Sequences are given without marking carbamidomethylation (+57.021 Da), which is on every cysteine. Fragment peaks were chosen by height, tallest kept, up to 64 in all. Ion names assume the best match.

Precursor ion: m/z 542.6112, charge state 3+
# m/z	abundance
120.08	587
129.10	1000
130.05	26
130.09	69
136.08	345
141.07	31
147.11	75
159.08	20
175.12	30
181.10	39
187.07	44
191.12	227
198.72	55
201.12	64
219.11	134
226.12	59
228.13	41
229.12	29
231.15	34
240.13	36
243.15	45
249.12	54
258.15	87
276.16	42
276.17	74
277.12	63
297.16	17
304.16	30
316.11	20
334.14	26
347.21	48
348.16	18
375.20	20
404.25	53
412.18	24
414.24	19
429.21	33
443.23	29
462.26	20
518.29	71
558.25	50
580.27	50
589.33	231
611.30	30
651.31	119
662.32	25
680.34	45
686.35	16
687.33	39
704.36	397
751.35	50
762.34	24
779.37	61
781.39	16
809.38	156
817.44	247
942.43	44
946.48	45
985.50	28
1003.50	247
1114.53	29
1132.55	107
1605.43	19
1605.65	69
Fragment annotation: 120.08 [Imm-F] | 129.10 [y1-H2O] | 130.09 [y1-NH3] | 147.11 [y1] | 159.08 [internal EG-CO] | 187.07 [internal EG] | 191.12 [internal AF-CO] | 201.12 [internal LD-CO] | 219.11 [internal AF] | 229.12 [internal LD] | 243.15 [internal NK] | 249.12 [internal FE-CO] | 258.15 [y2-H2O] | 276.16 [y2] | 276.17 [b2] | 277.12 [internal FE] | 316.11 [internal EGE] | 334.14 [internal FEG] | 347.21 [b3] | 348.16 [internal AFE] | 404.25 [y3] | 429.21 [internal DANK] | 443.23 [internal ANKE] | 518.29 [y4] | 589.33 [y5] | 680.34 [b6] | 686.35 [y6-H2O] | 687.33 [y6-NH3] | 704.36 [y6] | 781.39 [a7] | 809.38 [b7] | 817.44 [y7] | 946.48 [y8] | 985.50 [y9-H2O] | 1003.50 [y9] | 1114.53 [y10-H2O] | 1132.55 [y10]
Possible identities:
- FKAFEGELDANKEK - 99%
Molecular formula: C73H112N18O24; Theoretical neutral mass: 1624.8097 Da; Explained intensity: 77%; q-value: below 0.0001; Protein's organism: Schistosoma mansoni; Observed mass: 1624.812 Da; Order not shown by the fragments: F1-K2

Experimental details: Source organism: Schistosoma mansoni. Sample conditions: material: esophageal fragment; time: adult, 45 days after mouse infection. The digesting enzyme was trypsin.